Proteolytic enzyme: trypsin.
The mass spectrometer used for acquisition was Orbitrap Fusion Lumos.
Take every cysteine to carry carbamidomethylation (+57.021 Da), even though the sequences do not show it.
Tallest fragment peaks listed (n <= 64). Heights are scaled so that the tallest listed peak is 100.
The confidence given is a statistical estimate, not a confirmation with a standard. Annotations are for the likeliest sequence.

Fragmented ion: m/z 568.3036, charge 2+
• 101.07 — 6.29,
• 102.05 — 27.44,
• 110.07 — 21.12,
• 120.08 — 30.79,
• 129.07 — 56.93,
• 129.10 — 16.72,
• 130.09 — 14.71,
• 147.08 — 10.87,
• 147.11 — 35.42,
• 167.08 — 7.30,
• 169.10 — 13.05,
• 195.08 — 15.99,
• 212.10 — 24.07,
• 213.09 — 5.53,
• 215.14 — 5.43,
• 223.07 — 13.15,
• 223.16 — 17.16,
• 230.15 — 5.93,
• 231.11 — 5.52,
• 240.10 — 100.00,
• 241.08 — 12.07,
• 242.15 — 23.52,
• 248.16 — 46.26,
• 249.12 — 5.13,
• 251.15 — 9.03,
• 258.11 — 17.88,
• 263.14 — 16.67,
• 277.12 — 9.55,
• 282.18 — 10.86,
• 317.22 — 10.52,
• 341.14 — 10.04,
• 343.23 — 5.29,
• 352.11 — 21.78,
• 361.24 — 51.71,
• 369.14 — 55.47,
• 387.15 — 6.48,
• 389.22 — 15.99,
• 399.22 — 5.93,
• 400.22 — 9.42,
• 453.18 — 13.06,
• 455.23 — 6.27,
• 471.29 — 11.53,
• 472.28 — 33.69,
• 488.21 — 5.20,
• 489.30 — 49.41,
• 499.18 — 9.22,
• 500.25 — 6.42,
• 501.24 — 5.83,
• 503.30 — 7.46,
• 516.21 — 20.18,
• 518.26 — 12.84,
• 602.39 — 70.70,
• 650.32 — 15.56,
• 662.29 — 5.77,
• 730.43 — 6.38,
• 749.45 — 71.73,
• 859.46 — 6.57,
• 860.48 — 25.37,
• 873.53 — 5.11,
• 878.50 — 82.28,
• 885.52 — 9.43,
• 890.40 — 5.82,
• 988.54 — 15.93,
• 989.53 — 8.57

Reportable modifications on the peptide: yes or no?
No, none.

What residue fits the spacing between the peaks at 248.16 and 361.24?
The spacing of 113.08 matches leucine or isoleucine (L/I), whose residue mass is 113.08.

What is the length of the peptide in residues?
A total of 9 residues.

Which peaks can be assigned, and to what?
147.11 is y1; 248.16 is y2; 361.24 is y3; 489.30 is y4; 602.39 is y5; 749.45 is y6; 878.50 is y7; 258.11 is b2; 387.15 is b3; 129.10 is y1-H2O; 130.09 is y1-NH3; 230.15 is y2-H2O; 343.23 is y3-H2O; 471.29 is y4-H2O; 472.28 is y4-NH3; 860.48 is y7-H2O; 988.54 is y8-H2O; 989.53 is y8-NH3; 240.10 is b2-H2O; 241.08 is b2-NH3; 369.14 is b3-H2O; 516.21 is b4-H2O; 102.05 is a1; 215.14 is LT internal; 242.15 is LQ internal; 249.12 is EF-CO internal; 277.12 is EF internal; 389.22 is FLQ internal; 518.26 is QEFL internal; 101.07 is immonium Q; 120.08 is immonium F

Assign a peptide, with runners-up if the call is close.
1. EQEFLQLTK (prob. 0.99)